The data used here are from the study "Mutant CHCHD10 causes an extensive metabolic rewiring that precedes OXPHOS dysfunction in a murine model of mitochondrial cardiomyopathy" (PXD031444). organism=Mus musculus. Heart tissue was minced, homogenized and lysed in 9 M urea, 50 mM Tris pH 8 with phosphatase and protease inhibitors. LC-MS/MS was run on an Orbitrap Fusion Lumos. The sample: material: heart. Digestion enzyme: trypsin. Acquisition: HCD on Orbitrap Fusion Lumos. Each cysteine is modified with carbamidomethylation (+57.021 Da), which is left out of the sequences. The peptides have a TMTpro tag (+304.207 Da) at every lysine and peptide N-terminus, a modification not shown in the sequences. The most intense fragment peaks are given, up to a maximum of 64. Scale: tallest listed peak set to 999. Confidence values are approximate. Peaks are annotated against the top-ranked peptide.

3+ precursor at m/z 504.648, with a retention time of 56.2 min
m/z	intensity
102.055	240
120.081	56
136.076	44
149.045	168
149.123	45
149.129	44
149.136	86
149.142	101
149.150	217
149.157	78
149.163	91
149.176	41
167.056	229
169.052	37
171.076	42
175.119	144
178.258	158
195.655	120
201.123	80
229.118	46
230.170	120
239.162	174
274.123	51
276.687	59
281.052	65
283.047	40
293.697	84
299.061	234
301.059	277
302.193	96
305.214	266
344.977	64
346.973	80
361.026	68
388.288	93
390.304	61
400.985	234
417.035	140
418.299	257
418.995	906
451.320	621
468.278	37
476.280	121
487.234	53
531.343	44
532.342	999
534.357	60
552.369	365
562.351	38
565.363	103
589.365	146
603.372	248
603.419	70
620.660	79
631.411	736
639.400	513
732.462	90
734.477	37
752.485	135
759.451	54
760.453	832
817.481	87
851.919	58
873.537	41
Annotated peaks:
102.055 → Imm-E
201.123 → internal-LS
229.118 → internal-VE
276.687 → y2²⁺
305.214 → intact tag
390.304 → a1
418.299 → b1
451.320 → y1
532.342 → b2
534.357 → y2-H2O
552.369 → y2
603.419 → a3
631.411 → b3
639.400 → y3
732.462 → a4
734.477 → y4-H2O
752.485 → y4
760.453 → b4
873.537 → b5
First choice: INVELSTK
Estimated confidence: very high
Lower-ranked matches: n/a
Elemental formula: C55[13C]14H120N12[15N]4O20
Cleavages seen: 7 of 7
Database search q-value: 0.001